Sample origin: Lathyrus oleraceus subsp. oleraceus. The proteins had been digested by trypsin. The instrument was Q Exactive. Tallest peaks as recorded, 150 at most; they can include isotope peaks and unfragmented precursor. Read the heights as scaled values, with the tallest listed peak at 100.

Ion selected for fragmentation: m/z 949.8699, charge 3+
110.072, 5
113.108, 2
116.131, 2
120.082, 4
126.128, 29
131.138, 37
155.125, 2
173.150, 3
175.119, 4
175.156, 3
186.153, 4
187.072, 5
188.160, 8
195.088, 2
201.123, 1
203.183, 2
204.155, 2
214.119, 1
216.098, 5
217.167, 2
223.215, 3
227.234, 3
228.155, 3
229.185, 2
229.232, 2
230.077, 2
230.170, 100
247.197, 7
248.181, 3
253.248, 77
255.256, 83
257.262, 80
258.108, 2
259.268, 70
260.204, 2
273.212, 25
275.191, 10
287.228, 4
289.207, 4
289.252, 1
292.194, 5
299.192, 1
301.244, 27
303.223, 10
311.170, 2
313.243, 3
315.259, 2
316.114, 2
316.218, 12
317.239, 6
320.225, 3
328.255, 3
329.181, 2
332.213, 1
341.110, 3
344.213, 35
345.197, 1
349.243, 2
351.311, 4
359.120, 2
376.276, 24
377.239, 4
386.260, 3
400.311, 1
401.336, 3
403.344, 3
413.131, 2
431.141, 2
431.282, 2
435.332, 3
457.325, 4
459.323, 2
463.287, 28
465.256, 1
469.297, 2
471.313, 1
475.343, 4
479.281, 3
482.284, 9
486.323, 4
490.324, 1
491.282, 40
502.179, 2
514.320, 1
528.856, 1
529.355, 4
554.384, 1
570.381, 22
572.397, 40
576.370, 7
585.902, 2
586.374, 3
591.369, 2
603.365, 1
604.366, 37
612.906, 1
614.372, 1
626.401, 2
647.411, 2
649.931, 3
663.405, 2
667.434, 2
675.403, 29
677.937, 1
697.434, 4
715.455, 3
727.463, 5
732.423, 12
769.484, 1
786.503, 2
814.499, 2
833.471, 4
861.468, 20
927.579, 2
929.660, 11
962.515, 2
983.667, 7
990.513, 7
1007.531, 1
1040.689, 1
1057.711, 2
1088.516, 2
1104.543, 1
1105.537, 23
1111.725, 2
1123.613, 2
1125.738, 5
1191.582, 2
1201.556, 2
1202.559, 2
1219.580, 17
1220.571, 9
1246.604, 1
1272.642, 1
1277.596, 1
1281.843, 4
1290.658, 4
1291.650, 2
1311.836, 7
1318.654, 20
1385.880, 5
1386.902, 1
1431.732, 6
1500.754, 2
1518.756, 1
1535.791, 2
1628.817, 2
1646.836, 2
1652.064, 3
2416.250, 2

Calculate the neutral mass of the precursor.
2846.588 Da = 3 × (m/z − 1.00728).

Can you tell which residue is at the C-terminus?
Lysine (K).

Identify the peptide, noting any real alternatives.
(+229.16)-NFLAGEEDNVISQIQK(+229.16)QVK(+229.16)
Conf.: probable

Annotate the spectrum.
376.276 -> y1, 475.343 -> y2, 344.213 -> b1, 491.282 -> b2, 604.366 -> b3, 675.403 -> b4, 732.423 -> b5, 861.468 -> b6, 990.513 -> b7, 1105.537 -> b8, 1219.580 -> b9, 1318.654 -> b10, 1431.732 -> b11, 1518.756 -> b12, 1646.836 -> b13, 586.374 -> y3-NH3, 1088.516 -> b8-NH3, 1500.754 -> b12-H2O, 1628.817 -> b13-H2O, 316.218 -> a1, 463.287 -> a2, 576.370 -> a3, 647.411 -> a4, 833.471 -> a6, 962.515 -> a7, 1191.582 -> a9, 1290.658 -> a10, 258.108 -> internal AGE, 311.170 -> internal ISQ-H2O, 316.114 -> internal GEE, 329.181 -> internal ISQ, 341.110 -> internal EDN-H2O, 359.120 -> internal EDN, 431.141 -> internal GEED, 727.463 -> internal QIQK(+229.16), 120.082 -> immonium F, 230.170 -> whole tag, 126.128 -> tag reporter, 131.138 -> tag reporter

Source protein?
Provicilin (P02855, Pisum sativum), residues 208 to 226.

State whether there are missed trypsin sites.
Count: 1. Location: after K16.

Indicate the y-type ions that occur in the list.
y1 and y2.